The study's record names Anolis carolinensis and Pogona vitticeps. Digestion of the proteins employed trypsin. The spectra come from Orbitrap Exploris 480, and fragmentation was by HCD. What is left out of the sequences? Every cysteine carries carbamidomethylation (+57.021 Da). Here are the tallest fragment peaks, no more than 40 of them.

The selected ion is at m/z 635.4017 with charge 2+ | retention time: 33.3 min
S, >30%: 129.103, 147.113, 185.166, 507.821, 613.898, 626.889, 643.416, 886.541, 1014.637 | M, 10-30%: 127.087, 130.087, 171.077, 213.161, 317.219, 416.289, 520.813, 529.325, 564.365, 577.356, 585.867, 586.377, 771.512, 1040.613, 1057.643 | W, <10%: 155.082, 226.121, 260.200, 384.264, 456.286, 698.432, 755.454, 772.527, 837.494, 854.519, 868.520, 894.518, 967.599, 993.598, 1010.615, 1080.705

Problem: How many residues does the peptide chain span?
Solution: 12 amino acid residues.

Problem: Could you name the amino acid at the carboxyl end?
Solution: K = lysine.

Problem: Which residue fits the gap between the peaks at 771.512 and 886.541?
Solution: The residue matching the gap of 115.029 is aspartate (D), residue mass 115.027.

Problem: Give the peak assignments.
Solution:
| m/z | ion |
|---|---|
| 147.113 | y1 +K |
| 260.200 | y2 +I |
| 317.219 | y3 +G |
| 416.289 | y4 +V |
| 643.416 | y7 +GAV |
| 771.512 | y8 +K |
| 886.541 | y9 +D |
| 1057.643 | y10 +K(+43.01) |
| 529.325 | y10²⁺ |
| 585.867 | y11²⁺ +I |
| 213.161 | b2 +VI |
| 384.264 | b3 +K(+43.01) |
| 854.519 | b8 |
| 1010.615 | b10 +VG |
| 129.103 | y1-H2O |
| 130.087 | y1-NH3 |
| 1040.613 | y10-NH3 |
| 520.813 | y10-NH3²⁺ |
| 577.356 | y11-NH3²⁺ |
| 837.494 | b8-NH3 |
| 185.166 | a2 |
| 626.889 | precursor-NH3²⁺ |

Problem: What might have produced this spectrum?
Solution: VIK(+43.01)DKGAVVGIK (fairly confident, 90%)